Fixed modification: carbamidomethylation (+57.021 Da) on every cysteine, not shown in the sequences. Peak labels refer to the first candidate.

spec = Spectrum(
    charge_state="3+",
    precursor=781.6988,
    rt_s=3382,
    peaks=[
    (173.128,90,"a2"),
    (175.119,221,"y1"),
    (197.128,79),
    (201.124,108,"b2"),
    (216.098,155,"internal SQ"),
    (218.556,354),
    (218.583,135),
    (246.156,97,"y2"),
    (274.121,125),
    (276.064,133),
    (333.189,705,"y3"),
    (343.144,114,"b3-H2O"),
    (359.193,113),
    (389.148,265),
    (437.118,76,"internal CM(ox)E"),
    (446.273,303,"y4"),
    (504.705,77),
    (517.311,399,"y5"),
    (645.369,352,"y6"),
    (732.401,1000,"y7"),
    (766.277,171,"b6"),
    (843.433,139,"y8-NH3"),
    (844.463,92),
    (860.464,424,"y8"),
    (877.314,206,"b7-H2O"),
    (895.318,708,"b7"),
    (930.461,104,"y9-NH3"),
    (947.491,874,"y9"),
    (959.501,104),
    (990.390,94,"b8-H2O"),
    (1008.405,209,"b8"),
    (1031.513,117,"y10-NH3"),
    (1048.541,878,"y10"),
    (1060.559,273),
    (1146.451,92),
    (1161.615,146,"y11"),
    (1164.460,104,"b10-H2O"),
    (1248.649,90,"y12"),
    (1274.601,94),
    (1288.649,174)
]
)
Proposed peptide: LSCM(ox)EEEISSLTSQSQAISAR, probability 0.99
Mods: oxidation on M4; Theoretical neutral mass: 2342.0730 Da; Precursor error: +0.7 ppm; Protein match: PDZ and LIM domain protein Zasp (Zasp52, A1ZA47)

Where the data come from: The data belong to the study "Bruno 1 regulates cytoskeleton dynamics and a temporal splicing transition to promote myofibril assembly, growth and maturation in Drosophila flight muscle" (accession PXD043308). The material is from Drosophila melanogaster. Conditions of this sample: material: flight muscle. Peptides were produced with trypsin as the protease. MS2 spectra: HCD, acquired on Q Exactive HF.